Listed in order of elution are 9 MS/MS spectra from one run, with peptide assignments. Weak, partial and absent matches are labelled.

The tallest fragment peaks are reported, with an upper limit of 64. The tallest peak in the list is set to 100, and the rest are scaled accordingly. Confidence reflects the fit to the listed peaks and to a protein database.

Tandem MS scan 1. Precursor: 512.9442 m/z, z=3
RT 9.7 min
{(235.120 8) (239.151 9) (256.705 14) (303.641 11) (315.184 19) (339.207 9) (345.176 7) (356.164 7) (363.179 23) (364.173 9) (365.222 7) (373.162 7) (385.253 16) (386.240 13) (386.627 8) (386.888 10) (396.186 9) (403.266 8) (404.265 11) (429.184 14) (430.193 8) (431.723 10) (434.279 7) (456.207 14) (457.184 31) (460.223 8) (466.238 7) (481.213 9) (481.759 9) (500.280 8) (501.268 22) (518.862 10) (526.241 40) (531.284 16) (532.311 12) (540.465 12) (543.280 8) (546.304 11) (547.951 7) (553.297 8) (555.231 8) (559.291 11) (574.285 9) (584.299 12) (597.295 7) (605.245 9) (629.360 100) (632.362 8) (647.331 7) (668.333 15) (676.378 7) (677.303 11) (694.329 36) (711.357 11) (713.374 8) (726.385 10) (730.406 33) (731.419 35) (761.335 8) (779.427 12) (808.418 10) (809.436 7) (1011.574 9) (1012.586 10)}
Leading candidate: PHQYPALTPEQKK (99%)
Mods: none
Precursor neutral mass: 1535.811 Da
Peak assignments: y3 (403.266), y4 (532.311), y5 (629.360), y5^2 (315.184), y6 (730.406), y9 (1011.574), b2 (235.120), b3 (363.179), b4 (526.241), b6 (694.329), y3-H2O (385.253), y3-NH3 (386.240), y6-NH3 (713.374), b5-NH3^2 (303.641), b6-NH3 (677.303), internal-HQY (429.184), internal-TPEQ (456.207), y9 M+1 (1012.586)

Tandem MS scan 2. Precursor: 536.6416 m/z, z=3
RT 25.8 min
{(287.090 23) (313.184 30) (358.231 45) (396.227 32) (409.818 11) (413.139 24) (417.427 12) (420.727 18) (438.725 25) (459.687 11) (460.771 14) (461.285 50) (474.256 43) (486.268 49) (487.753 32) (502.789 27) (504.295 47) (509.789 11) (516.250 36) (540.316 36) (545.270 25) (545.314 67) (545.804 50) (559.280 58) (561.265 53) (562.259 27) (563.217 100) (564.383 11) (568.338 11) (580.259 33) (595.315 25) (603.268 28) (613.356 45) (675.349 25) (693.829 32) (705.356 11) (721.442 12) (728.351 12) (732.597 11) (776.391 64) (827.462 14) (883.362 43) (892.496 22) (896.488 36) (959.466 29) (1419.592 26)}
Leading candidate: ALHVPKAPGFAQMLK (60%)
Precursor neutral mass: 1606.903 Da
Peak assignments: y10^2 (545.804), b10^2 (509.789), b11^2 (545.314)

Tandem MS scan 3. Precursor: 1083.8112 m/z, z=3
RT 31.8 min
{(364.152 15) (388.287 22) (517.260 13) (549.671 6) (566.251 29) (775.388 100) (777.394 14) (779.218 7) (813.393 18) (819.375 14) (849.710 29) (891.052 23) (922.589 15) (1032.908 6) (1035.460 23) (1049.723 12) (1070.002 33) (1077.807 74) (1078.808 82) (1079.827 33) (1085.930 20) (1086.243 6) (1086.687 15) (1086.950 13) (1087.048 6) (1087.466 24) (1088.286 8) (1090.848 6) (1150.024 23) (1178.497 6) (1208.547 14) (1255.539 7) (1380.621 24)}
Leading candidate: EYEATLEDC(cam)C(cam)AKDDPHAC(cam)YATVFDKLK (60%)
Precursor neutral mass: 3248.412 Da
Peak assignments: y3 (388.287), y13^2 (775.388), y18^2 (1070.002), y19^2 (1150.024), parent-H2O^3 (1077.807), internal-YEA (364.152)

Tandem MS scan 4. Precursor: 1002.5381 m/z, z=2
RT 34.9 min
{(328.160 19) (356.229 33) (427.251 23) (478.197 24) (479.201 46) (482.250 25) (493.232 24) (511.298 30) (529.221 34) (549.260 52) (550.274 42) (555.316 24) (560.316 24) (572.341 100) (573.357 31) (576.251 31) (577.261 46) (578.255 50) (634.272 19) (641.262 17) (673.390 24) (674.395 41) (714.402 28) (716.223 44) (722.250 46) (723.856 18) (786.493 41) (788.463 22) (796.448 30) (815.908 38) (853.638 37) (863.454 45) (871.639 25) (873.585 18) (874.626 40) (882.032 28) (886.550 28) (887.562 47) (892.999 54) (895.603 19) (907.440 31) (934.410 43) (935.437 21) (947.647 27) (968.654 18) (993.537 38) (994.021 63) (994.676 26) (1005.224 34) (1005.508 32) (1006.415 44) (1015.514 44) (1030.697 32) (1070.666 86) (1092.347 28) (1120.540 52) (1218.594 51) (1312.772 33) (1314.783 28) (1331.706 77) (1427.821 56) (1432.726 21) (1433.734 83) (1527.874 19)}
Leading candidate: YGGAEVDELGKVLTPTQVK (90%)
Mods: none
Precursor neutral mass: 2003.062 Da
Peak assignments: y5 (572.341), y6 (673.390), y10 (1070.666), y12 (1312.772), y13 (1427.821), y13^2 (714.402), b5 (478.197), b6 (577.261), b9 (934.410), b12 (1218.594), b13 (1331.706), b14 (1432.726), b16^2 (815.908), y3-H2O (356.229), y5-NH3 (555.316), parent-H2O^2 (993.537), parent-NH3^2 (994.021)

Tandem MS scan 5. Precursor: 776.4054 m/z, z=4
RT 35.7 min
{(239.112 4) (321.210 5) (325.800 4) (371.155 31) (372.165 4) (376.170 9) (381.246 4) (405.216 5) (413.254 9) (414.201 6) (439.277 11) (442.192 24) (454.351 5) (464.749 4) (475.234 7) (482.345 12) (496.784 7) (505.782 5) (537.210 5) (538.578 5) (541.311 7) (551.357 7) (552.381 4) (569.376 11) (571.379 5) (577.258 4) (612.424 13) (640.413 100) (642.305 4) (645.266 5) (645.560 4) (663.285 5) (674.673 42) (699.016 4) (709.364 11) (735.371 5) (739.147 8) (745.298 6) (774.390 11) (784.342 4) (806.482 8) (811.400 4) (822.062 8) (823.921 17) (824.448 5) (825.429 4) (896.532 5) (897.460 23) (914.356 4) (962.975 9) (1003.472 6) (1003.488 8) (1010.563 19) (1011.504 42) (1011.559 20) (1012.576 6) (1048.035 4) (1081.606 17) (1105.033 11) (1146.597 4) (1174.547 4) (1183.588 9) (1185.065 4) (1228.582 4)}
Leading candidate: RVIISAPSADAPMFVMGVNHEKYNNTLK (90%)
Mods: none
Precursor neutral mass: 3101.592 Da
Peak assignments: y9 (1146.597), y13^2 (774.390), y14^2 (823.921), y15^2 (897.460), y16^2 (962.975), y17^2 (1011.504), y17^3 (674.673), y21^2 (1183.588), b4 (482.345), b5 (569.376), b6 (640.413), b10 (1010.563), b10^2 (505.782), b11 (1081.606), b11^2 (541.311), y6-NH3 (735.371), y21-H2O^2 (1174.547), b8-H2O (806.482), b10-H2O^2 (496.784), a4 (454.351), a6 (612.424), internal-PSAD (371.155), internal-PMF (376.170), internal-PSADA (442.192), b10 M+1 (1011.559)

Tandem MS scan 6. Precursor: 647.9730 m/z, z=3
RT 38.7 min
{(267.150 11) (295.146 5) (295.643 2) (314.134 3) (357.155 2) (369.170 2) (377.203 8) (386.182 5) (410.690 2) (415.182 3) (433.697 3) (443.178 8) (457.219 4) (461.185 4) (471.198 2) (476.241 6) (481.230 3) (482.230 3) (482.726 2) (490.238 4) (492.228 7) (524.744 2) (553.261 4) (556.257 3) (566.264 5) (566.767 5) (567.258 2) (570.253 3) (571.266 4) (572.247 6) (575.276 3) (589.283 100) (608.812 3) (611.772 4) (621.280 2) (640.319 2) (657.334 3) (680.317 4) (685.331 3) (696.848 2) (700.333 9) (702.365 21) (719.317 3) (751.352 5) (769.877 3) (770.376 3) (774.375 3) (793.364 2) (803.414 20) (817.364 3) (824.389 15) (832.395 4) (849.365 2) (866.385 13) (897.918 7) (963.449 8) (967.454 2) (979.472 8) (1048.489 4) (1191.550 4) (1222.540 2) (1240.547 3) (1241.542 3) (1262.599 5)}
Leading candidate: FFTFHADIC(cam)TLPDTEK (99%)
Mods: carbamidomethylation on C9
Precursor neutral mass: 1940.897 Da
Peak assignments: y3 (377.203), y4 (492.228), y5 (589.283), y6 (702.365), y7 (803.414), y8 (963.449), y8^2 (482.230), y10 (1191.550), y11 (1262.599), y12^2 (700.333), y14^2 (824.389), y15^2 (897.918), b2 (295.146), b5 (680.317), b6 (751.352), b7 (866.385), b7^2 (433.697), b8 (979.472), b8^2 (490.238), b9^2 (570.253), b10 (1240.547), y5-H2O (571.266), y5-NH3 (572.247), y6-NH3 (685.331), b8-H2O^2 (481.230), b10-H2O (1222.540), b10-H2O^2 (611.772), a2 (267.150), internal-PDT (314.134), internal-TFH (386.182), internal-PDTE (443.178), internal-TFHA (457.219), internal-FHAD (471.198), b10 M+1 (1241.542)

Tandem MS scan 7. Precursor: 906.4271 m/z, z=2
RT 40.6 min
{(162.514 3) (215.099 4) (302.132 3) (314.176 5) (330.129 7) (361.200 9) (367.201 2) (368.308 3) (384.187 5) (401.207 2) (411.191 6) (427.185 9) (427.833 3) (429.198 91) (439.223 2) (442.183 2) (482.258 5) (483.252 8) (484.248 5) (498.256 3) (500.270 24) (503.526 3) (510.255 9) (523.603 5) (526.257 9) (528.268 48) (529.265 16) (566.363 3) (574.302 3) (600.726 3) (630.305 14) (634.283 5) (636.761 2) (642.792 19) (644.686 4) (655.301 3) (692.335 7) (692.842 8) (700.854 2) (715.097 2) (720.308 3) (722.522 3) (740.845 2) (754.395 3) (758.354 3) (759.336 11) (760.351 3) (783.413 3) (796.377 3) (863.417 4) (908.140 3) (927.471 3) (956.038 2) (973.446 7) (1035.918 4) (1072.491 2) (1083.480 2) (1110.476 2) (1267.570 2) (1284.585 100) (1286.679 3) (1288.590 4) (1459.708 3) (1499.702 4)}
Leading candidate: VDVDVPDVDVEGPDWR (99%)
Mods: none
Precursor neutral mass: 1810.840 Da
Peak assignments: y2 (361.200), y5 (630.305), y6 (759.336), y8 (973.446), y9 (1072.491), y11 (1284.585), y11^2 (642.792), y12^2 (692.335), b2 (215.099), b3 (314.176), b4 (429.198), b5 (528.268), y11-NH3 (1267.570), y11-NH3^2 (634.283), y13-H2O^2 (740.845), b4-H2O (411.191), b5-H2O (510.255), a4 (401.207), a5 (500.270), internal-DVD (330.129), internal-DVPD (427.185), y12^2 M+1 (692.842)

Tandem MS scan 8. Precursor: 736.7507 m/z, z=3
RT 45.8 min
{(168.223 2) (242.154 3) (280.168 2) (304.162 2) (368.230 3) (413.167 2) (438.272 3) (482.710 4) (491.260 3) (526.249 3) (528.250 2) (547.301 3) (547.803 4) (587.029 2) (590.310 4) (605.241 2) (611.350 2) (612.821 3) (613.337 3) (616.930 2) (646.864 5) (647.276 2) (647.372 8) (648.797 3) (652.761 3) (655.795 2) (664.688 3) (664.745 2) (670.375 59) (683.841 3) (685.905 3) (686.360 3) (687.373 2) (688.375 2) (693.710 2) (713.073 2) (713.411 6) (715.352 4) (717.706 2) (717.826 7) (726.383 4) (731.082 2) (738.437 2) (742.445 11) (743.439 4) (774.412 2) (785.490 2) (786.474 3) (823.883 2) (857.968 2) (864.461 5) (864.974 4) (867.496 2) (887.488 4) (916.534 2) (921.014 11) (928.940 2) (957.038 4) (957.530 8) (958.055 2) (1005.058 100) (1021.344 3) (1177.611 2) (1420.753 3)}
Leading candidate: AKPALEDLRQGLMPVLESLK (90%)
Mods: none
Species: Ovis aries
Precursor neutral mass: 2207.230 Da
Peak assignments: y7 (785.490), y8 (916.534), y12^2 (685.905), y13^2 (742.445), y15^2 (864.461), y16^2 (921.014), y18^2 (1005.058), y18^3 (670.375), y19^3 (713.073), b4 (368.230), b12^2 (646.864), b3-NH3 (280.168), parent-NH3^3 (731.082), internal-PALED (526.249)

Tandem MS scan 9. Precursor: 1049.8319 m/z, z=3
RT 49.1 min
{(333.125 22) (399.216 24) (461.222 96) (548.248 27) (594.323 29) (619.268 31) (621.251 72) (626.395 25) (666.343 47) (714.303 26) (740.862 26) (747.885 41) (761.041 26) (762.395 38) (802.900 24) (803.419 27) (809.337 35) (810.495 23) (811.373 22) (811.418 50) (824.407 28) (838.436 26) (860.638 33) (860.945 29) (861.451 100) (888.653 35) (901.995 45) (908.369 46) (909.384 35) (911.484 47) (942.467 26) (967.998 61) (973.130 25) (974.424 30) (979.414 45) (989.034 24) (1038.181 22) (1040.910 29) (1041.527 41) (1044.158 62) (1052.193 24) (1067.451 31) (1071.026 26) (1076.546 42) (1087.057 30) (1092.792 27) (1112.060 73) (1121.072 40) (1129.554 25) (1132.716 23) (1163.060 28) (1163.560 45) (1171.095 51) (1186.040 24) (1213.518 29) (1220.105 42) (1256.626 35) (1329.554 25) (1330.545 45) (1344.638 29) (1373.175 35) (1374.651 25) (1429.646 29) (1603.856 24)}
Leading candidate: YAFQEALNSAGEKLVVVDFSATWC(cam)GPC(cam)K (90%)
Mods: carbamidomethylation on C24 and carbamidomethylation on C27
Precursor neutral mass: 3146.474 Da
Peak assignments: y4 (461.222), y5 (621.251), y7 (908.369), y8 (979.414), y10 (1213.518), y12^2 (714.303), y21^2 (1163.060), b15^2 (811.418), b16^2 (860.945), b18^2 (967.998), b19^2 (1041.527), b22^2 (1171.095), y25-H2O^2 (1374.651), b15-NH3^2 (802.900), b20-NH3^2 (1076.546), b21-NH3^2 (1112.060), parent-NH3^3 (1044.158), y21^2 M+1 (1163.560)

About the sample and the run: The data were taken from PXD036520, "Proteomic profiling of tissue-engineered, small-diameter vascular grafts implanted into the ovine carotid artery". Organism of origin: Ovis aries. Proteomic profiling of biodegradable small-diameter tissue-engineered vascular grafts explanted from the sheep carotid artery after long-term implantation, to find molecular signatures of graft remodelling or failure. Grafts are compared with intact contralateral carotid arteries from the same animals. Digestion enzyme: trypsin. Instrument for these spectra: timsTOF Pro.